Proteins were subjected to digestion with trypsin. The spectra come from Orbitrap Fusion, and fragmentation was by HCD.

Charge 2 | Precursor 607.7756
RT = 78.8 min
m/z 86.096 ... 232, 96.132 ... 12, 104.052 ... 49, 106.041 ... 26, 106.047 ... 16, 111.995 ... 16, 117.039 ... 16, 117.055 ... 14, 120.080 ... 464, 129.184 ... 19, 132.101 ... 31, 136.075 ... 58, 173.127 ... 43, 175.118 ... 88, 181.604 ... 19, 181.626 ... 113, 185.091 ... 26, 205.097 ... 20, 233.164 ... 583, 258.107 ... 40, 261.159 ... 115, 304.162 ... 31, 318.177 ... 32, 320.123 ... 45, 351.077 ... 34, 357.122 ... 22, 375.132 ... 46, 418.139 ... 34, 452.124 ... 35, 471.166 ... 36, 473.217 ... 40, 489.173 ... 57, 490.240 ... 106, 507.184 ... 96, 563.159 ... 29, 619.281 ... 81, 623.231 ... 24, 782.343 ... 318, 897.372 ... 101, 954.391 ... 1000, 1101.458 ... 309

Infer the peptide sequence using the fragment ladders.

The precursor m/z of 607.7756 at charge 2+ translates to a neutral mass of 1213.537 Da.

Stepping through the y ions from the C-terminus, beginning from water plus a proton (19.018):
y1 175.118: +156.100 = R
y2 304.162: +129.044 = E
y3 490.240: +186.078 = W
y4 619.281: +129.041 = E
y5 782.343: +163.062 = Y
y6 897.372: +115.029 = D
y7 954.391: +57.019 = G
y8 1101.458: +147.067 = F
End of the y ladder to MH+: 113.09 = L/I

Beginning at a proton (1.007), read the b ions from the N-terminus:
b2 261.159: +260.152 = a gap consistent with F + L/I
b3 318.177: +57.018 = G

Peptide: LFGDYEWER | calculated mass: 1213.540 Da. Note that the steps do not separate L from I.

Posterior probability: 99%
Peak assignments: 86.096 is imm L/I | 120.080 is imm F | 136.075 is imm Y | 175.118 is y1+ | 205.097 is int(FG) | 233.164 is a2+ | 261.159 is b2+ | 304.162 is y2+ | 318.177 is b3+ | 320.123 is int(FGD) | 473.217 is y3-NH3+ | 490.240 is y3+ | 619.281 is y4+ | 782.343 is y5+ | 897.372 is y6+ | 954.391 is y7+ | 1101.458 is y8+